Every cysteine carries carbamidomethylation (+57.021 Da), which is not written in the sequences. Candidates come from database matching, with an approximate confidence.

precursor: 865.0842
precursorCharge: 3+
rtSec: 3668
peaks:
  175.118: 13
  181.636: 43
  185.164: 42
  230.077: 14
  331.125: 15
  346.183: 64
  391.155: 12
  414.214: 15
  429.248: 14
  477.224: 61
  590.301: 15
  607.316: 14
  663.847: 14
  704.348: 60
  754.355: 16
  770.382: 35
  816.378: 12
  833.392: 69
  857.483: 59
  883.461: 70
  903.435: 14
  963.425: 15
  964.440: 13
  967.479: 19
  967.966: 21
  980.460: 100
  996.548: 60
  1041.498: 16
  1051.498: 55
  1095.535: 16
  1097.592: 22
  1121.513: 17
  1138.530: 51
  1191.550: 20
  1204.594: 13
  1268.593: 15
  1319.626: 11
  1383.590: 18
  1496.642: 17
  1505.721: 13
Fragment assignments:
175.118: y1 +R
346.183: y3 +GN
477.224: y4 +M
590.301: y5 +L
704.348: y6 +N
833.392: y7 +E
980.460: y8 +F
1051.498: y9 +A
1138.530: y10 +S
1496.642: y13 +NDE
414.214: b3 +YIH
770.382: b6 +LNE
883.461: b7 +L
996.548: b8 +L
1097.592: b9 +T
963.425: y8-NH3
1121.513: y10-NH3
903.435: y16-H2O++
230.077: int(ND)
331.125: int(TND)
Candidate peptides:
1. YIHLNELLTNDESAFENLMGNR (99%)
Chemical formula: C112H173N31O38S
Share of listed intensity explained: 66%
Stretches of unproven order: Y1-H3, L4-E6, N10-E12, G20-N21

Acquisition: Taxonomy: Saccharomyces cerevisiae. Conditions of this sample: strain: BY4741; material: isolated vacuoles; genotype: vps35 deletion; time: stationary phase. Proteins were subjected to digestion with trypsin. Instrument = Orbitrap Eclipse; fragmentation = HCD.